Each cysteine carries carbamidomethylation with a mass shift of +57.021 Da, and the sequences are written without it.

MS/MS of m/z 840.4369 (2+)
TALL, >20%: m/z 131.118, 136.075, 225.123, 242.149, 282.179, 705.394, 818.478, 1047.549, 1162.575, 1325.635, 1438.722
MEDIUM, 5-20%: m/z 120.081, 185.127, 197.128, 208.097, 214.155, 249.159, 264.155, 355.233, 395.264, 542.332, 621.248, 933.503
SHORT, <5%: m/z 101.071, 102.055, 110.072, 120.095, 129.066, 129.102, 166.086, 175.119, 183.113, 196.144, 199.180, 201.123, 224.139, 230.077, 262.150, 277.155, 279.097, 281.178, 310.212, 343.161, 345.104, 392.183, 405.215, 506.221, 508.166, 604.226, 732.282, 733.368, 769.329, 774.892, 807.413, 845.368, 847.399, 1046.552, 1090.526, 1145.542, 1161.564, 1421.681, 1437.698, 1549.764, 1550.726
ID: IQLYDNDIYFIPR[Label:13C(6)15N(4)]
Assignment confidence: 99%
Modifications: a heavy SILAC label on R13 | Elemental formula: C73[13C]6H116N14[15N]4O22 | Precursor error: -0.1 ppm | Explained intensity: 78% | Backbone bonds with an ion: 11 of 12 | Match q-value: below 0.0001
Peak identities: b2 = 242.15 | y2 = 282.18 | y11 = 1438.72 | y10 = 1325.64 | y9 = 1162.58 | b2-17 = 225.12 | y6 = 818.48 | y5 = 705.39 | y8 = 1047.55 | immonium Y = 136.08 | b3 = 355.23 | y3 = 395.26 | y4 = 542.33 | a2 = 214.16 | y1 = 185.13 | y7 = 933.50 | immonium F = 120.08 | internal LY-28 = 249.16 | internal YDND = 508.17 | internal DND = 345.10 | internal LY = 277.16 | y12-18^2+ = 774.89 | immonium Q = 101.07 | internal NDI = 343.16 | internal QLY = 405.22 | b2-18 = 224.14 | internal YD = 279.10 | internal LYD = 392.18 | y12-17 = 1549.76 | internal DN = 230.08 | y9-17 = 1145.54 | b7-17 = 845.37 | internal LYDN = 506.22

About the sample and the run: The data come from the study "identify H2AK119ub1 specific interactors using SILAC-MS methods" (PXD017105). Origin (species): Homo sapiens. Conditions of this sample: strain: HEK293T; material: nuclear extract pull-down; extract: mononucleosome pull-down, in-gel digest; bait: H2AK119ub1 mononucleosome and unmodified H2A mononucleosome mixed. Proteins were proteolysed with trypsin. MS/MS on Q Exactive, fragmentation by HCD.